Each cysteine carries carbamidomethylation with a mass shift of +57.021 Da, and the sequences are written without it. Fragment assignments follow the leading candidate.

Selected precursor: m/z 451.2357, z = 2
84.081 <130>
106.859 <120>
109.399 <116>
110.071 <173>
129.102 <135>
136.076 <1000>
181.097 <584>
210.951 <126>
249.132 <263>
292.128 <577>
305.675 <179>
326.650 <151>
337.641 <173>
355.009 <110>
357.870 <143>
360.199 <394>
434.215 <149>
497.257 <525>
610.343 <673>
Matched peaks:
immonium Y: 136.08
y5: 610.34
b2: 292.13
y4: 497.26
y3: 360.20
y4^2: 249.13
y5^2: 305.68
immonium H: 110.07
Best match: YQIHGQR
ID confidence: secure
Theoretical neutral mass: 900.4566 Da; Cleavages seen: 3 of 6; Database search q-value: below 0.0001; Source protein: Oxidoreductase (BATR1942_14725, A0ABM5M1E2)

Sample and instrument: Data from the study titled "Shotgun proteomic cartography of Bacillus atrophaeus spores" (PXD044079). The origin of the sample is Bacillus atrophaeus ATCC 9372. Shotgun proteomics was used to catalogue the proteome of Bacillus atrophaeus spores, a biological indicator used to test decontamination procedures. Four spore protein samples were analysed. Recorded for this sample: strain: ATCC 9372; material: spores; extract: SDS-PAGE single band, trypsin digest. Peptides were generated by digestion with trypsin. Instrument = Q Exactive HF.